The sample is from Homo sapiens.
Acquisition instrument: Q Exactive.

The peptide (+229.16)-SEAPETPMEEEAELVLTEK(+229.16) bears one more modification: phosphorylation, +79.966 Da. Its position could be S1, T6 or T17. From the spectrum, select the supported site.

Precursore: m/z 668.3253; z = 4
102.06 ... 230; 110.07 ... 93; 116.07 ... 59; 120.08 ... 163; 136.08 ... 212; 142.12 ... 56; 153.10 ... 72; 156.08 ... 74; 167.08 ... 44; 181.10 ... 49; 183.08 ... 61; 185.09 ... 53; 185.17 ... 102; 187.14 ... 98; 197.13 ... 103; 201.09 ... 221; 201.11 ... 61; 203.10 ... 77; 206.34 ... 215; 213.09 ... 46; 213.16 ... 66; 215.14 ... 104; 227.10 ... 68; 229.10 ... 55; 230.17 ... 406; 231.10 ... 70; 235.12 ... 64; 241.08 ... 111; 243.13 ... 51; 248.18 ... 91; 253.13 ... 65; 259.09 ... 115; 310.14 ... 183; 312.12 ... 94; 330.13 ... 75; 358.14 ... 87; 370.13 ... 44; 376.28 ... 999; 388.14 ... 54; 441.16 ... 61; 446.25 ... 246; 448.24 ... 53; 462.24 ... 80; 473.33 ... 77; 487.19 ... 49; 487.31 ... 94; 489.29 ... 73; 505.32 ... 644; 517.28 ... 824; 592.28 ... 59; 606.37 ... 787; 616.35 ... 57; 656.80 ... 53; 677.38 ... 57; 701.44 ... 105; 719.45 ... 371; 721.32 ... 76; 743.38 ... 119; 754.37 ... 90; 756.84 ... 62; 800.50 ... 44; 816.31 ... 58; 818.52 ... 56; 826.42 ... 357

There is a fit between b2 at 446.25, b3 at 517.28 and b5 at 743.38 and T6, and none between b2 at 446.25, b3 at 517.28 and b5 at 743.38 and S1. A fit to y3 at 606.37, y4 at 719.45 and y5 at 818.52 is obtained with T6 and not with T17. (+229.16)-SEAPET(+79.97)PMEEEAELVLTEK(+229.16), modified at T6.

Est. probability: 99%
Ions assigned: 376.28 [y1] | 517.28 [b3] | 606.37 [y3] | 505.32 [y2] | 230.17 [cleaved tag] | 719.45 [y4] | 826.42 [b6-H3PO4] | 446.25 [b2] | 102.06 [Imm-E] | 201.09 [EA internal] | 743.38 [b5] | 259.09 [EE internal] | 241.08 [EE-H2O internal] | 701.44 [y4-H2O] | 215.14 [LT internal] | 197.13 [LT-H2O internal] | 185.17 [LV-CO internal] | 187.14 [LT-CO internal] | 312.12 [EEA-H2O internal] | 487.31 [y2-H2O] | 358.14 [PME internal] | 203.10 [TE-CO internal] | 330.13 [EEA internal] | 489.29 [a3] | 231.10 [TE internal] | 227.10 [PE internal] | 213.16 [LV internal] | 201.11 [PM-CO internal] | 183.08 [EA-H2O internal] | 818.52 [y5] | 229.10 [PM internal] | 388.14 [EEE internal] | 243.13 [EL internal] | 487.19 [PMEE internal] | 213.09 [TE-H2O internal] | 370.13 [EEE-H2O internal] | 800.50 [y5-H2O]